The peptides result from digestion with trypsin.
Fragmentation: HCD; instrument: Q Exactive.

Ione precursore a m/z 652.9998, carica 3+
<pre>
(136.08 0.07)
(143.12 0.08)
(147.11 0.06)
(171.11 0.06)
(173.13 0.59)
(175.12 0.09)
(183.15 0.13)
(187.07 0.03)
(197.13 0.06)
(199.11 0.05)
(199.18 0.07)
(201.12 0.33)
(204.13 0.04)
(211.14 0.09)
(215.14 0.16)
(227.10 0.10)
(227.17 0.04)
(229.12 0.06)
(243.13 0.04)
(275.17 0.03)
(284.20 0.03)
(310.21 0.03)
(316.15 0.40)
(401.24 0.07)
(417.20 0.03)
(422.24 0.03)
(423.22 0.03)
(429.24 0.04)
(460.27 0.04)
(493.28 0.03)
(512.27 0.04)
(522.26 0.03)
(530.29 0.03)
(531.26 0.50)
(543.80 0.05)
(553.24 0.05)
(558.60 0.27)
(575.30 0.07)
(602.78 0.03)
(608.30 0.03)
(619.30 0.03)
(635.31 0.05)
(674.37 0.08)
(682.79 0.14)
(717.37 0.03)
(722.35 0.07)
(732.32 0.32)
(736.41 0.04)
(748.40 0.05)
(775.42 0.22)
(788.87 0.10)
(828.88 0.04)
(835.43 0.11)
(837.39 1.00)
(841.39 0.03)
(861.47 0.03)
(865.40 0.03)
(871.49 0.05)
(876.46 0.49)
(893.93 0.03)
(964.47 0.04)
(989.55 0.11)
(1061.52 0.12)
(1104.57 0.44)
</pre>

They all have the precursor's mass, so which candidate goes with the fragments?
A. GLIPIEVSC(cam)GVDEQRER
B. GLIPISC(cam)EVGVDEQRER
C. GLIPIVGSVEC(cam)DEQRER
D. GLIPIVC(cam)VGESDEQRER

Answer: D
Matched b and y ion counts: 8 for A, 8 for B, 9 for C and 11 for D.

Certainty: 99%
Fragment matches:
143.12: a2
171.11: b2
175.12: y1
284.20: b3
310.21: internal PIV
553.24: y9(2+)
558.60: y14(3+)
602.78: y10(2+)
682.79: y11(2+)
717.37: y5
732.32: y12(2+)
788.87: y13(2+)
828.88: y14-17(2+)
837.39: y14(2+)
893.93: y15(2+)